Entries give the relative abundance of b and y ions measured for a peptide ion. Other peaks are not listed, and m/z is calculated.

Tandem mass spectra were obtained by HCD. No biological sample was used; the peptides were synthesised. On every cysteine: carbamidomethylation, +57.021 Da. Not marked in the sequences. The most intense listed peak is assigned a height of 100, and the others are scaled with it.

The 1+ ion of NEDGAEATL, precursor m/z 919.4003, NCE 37
#1 (132.102,5) <y1>
#2 (233.150,15) <y2>
#3 (244.093,100) <b2>
#4 (359.120,22) <b3>
#5 (416.141,24) <b4>
#6 (487.178,13) <b5>
#7 (616.221,4) <b6>
#8 (687.258,2) <b7>

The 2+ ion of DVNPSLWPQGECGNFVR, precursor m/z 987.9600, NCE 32
#1 (175.119,4) <y1>
#2 (215.103,8) <b2>
#3 (274.187,1) <y2>
#4 (329.146,14) <b3>
#5 (421.256,2) <y3>
#6 (426.198,3) <b4>
#7 (513.230,3) <b5>
#8 (582.267,9) <y10++>
#9 (592.320,2) <y5>
#10 (626.314,4) <b6>
#11 (675.306,5) <y11++>
#12 (752.351,6) <y6>
#13 (812.394,5) <b7>
#14 (823.891,3) <y14++>
#15 (881.393,1) <y7>
#16 (938.415,8) <y8>
#17 (1066.474,4) <y9>
#18 (1163.526,100) <y10>
#19 (1349.606,28) <y11>
#20 (1462.690,4) <y12>
#21 (1549.722,2) <y13>
#22 (1646.774,4) <y14>

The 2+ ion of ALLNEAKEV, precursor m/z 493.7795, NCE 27
#1 (118.086,16) <y1>
#2 (185.128,78) <b2>
#3 (247.129,2) <y2>
#4 (298.213,13) <b3>
#5 (345.177,2) <y6++>
#6 (375.224,18) <y3>
#7 (401.719,29) <y7++>
#8 (412.255,3) <b4>
#9 (435.240,4) <b8++>
#10 (446.261,26) <y4>
#11 (458.261,4) <y8++>
#12 (541.298,5) <b5>
#13 (575.304,22) <y5>
#14 (612.335,4) <b6>
#15 (689.346,79) <y6>
#16 (740.430,3) <b7>
#17 (802.430,100) <y7>
#18 (869.473,20) <b8>
#19 (915.515,3) <y8>

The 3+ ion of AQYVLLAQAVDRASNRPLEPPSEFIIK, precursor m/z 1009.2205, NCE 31
#1 (147.113,86) <y1>
#2 (200.103,86) <b2>
#3 (260.197,100) <y2>
#4 (363.166,71) <b3>
#5 (462.235,29) <b4>
#6 (520.349,29) <y4>
#7 (878.976,14) <b16++>
#8 (927.515,43) <y16++>
#9 (930.529,43) <y8>
#10 (1048.566,71) <b19++>
#11 (1253.656,71) <b23++>
#12 (1327.190,57) <b24++>
#13 (1383.732,43) <b25++>

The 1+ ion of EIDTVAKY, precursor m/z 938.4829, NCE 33
#1 (243.134,26) <b2>
#2 (310.176,78) <y2>
#3 (358.161,31) <b3>
#4 (381.213,72) <y3>
#5 (459.209,100) <b4>
#6 (480.282,19) <y4>
#7 (558.277,26) <b5>
#8 (581.329,22) <y5>
#9 (629.314,19) <b6>
#10 (696.356,14) <y6>
#11 (757.409,5) <b7>

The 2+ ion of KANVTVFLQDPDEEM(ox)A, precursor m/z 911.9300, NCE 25
#1 (200.139,3) <b2>
#2 (237.090,59) <y2>
#3 (314.182,4) <b3>
#4 (366.133,23) <y3>
#5 (413.251,25) <b4>
#6 (495.176,4) <y4>
#7 (514.298,18) <b5>
#8 (610.202,2) <y5>
#9 (613.367,92) <b6>
#10 (664.846,2) <b12++>
#11 (707.255,100) <y6>
#12 (729.367,6) <b13++>
#13 (760.435,50) <b7>
#14 (793.888,14) <b14++>
#15 (822.282,58) <y7>
#16 (867.406,16) <b15++>
#17 (873.519,47) <b8>
#18 (950.341,24) <y8>
#19 (1001.578,54) <b9>
#20 (1063.425,24) <y9>
#21 (1116.605,68) <b10>
#22 (1210.493,25) <y10>
#23 (1213.658,2) <b11>
#24 (1309.562,4) <y11>
#25 (1328.684,6) <b12>
#26 (1410.609,2) <y12>
#27 (1457.727,5) <b13>
#28 (1586.770,1) <b14>

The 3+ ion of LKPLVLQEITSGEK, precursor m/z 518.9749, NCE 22
#1 (147.113,2) <y1>
#2 (242.186,35) <b2>
#3 (261.132,3) <y5++>
#4 (276.199,2) <b5++>
#5 (317.674,8) <y6++>
#6 (332.741,10) <b6++>
#7 (333.177,4) <y3>
#8 (382.195,3) <y7++>
#9 (396.771,20) <b7++>
#10 (420.209,13) <y4>
#11 (446.225,15) <y8++>
#12 (452.323,2) <b4>
#13 (461.292,16) <b8++>
#14 (502.767,19) <y9++>
#15 (517.834,6) <b9++>
#16 (521.257,54) <y5>
#17 (551.392,25) <b5>
#18 (552.301,2) <y10++>
#19 (568.358,3) <b10++>
#20 (634.341,38) <y6>
#21 (657.369,100) <y12++>
#22 (664.476,14) <b6>
#23 (721.417,6) <y13++>
#24 (763.383,58) <y7>
#25 (792.534,6) <b7>
#26 (891.442,22) <y8>
#27 (921.577,13) <b8>
#28 (1004.526,3) <y9>
#29 (1103.594,2) <y10>

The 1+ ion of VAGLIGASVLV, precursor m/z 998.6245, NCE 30
#1 (171.113,12) <b2>
#2 (228.134,42) <b3>
#3 (341.218,100) <b4>
#4 (454.302,41) <b5>
#5 (511.324,33) <b6>
#6 (582.361,36) <b7>
#7 (669.393,24) <b8>
#8 (768.461,18) <b9>

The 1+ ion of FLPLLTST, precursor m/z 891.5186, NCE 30
#1 (120.066,5) <y1>
#2 (207.098,10) <y2>
#3 (261.160,36) <b2>
#4 (308.145,7) <y3>
#5 (358.213,54) <b3>
#6 (421.229,9) <y4>
#7 (471.297,55) <b4>
#8 (584.381,18) <b5>
#9 (631.366,100) <y6>

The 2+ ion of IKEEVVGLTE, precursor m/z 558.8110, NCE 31
#1 (148.060,43) <y1>
#2 (242.186,7) <b2>
#3 (249.108,100) <y2>
#4 (362.192,1) <y3>
#5 (371.229,7) <b3>
#6 (419.214,2) <y4>
#7 (485.284,4) <b9++>
#8 (500.271,9) <b4>
#9 (518.282,5) <y5>
#10 (599.340,13) <b5>
#11 (698.408,13) <b6>
#12 (755.430,25) <b7>
#13 (868.514,27) <b8>
#14 (969.562,6) <b9>
#15 (1003.531,3) <y9>

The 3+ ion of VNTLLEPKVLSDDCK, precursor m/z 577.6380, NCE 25
#1 (147.113,3) <y1>
#2 (214.119,27) <b2>
#3 (307.143,12) <y2>
#4 (315.166,9) <b3>
#5 (422.170,3) <y3>
#6 (428.250,3) <b4>
#7 (482.742,1) <y8++>
#8 (531.268,27) <y9++>
#9 (541.334,1) <b5>
#10 (595.790,7) <y10++>
#11 (624.229,9) <y5>
#12 (652.332,50) <y11++>
#13 (670.377,2) <b6>
#14 (708.874,30) <y12++>
#15 (737.313,6) <y6>
#16 (759.398,100) <y13++>
#17 (816.419,45) <y14++>
#18 (836.382,4) <y7>
#19 (1061.530,8) <y9>
#20 (1190.572,1) <y10>

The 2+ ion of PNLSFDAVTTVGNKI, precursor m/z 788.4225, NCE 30
#1 (132.102,6) <y1>
#2 (212.103,100) <b2>
#3 (260.197,19) <y2>
#4 (325.187,50) <b3>
#5 (374.240,5) <y3>
#6 (412.219,17) <b4>
#7 (431.261,30) <y4>
#8 (530.330,11) <y5>
#9 (631.377,9) <y6>
#10 (674.314,11) <b6>
#11 (732.425,30) <y7>
#12 (745.352,5) <b7>
#13 (831.493,12) <y8>
#14 (844.420,5) <b8>
#15 (902.531,14) <y9>
#16 (1017.557,24) <y10>
#17 (1164.626,34) <y11>
#18 (1251.658,49) <y12>
#19 (1364.742,17) <y13>
#20 (1478.785,8) <y14>